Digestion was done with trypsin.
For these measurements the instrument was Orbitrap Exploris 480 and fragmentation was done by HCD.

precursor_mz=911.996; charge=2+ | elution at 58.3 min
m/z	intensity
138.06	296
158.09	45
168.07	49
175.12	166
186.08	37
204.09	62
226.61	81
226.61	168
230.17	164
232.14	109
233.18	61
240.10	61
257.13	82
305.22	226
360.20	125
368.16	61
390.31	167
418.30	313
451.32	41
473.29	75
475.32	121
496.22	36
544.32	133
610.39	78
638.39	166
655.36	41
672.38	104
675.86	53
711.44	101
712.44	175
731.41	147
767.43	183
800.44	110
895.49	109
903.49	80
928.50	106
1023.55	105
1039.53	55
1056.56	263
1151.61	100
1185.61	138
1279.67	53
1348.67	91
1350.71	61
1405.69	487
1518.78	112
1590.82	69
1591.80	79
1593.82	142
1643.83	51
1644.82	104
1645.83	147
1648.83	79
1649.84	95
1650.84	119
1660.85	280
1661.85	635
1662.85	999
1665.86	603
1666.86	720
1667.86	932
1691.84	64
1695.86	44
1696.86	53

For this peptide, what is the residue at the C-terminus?
Arginine, symbol R.

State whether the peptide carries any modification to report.
Yes, it is modified: a TMTpro tag on the N-terminus.

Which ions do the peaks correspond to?
y1 at 175.12, y2 at 232.14, y3 at 360.20, y4 at 473.29, y5 at 544.32, y6 at 672.38, y7 at 800.44, y8 at 928.50, y9 at 1056.56, y10 at 1185.61, y11 at 1348.67, y12 at 1405.69, b1 at 418.30, b2 at 475.32, b3 at 638.39, b4 at 767.43, b5 at 895.49, b6 at 1023.55, b7 at 1151.61, b8 at 1279.67, b9 at 1350.71, y1-NH3 at 158.09, y6-NH3 at 655.36, y9-NH3 at 1039.53, a1 at 390.31, a3 at 610.39, parent-NH3 2+ at 903.49, tag ion at 305.22

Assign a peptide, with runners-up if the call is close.
(tmtpro)-LGYEQQQQALQGR [0.99]